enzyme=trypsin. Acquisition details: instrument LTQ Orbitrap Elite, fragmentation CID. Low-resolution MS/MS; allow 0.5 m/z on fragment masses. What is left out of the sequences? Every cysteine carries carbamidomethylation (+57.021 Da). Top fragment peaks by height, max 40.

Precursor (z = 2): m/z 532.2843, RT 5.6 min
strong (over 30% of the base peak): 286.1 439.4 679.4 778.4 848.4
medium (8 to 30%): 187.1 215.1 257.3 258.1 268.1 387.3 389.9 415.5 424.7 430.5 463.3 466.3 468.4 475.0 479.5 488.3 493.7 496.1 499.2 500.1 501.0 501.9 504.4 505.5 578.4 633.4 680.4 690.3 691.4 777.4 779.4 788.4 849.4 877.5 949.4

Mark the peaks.
y4 463.3; y5 +D 578.4; y6 +T 679.4; y7 +V 778.4; y7++ 389.9; y8 +V 877.5; y8++ 439.4; b2 +GE 187.1; b3 +V 286.1; y2-H2O 257.3; b3-H2O 268.1; a3 258.1; y6 iso1 680.4; y7 iso1 779.4

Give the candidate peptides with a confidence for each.
GEVVTDSTKK (99%)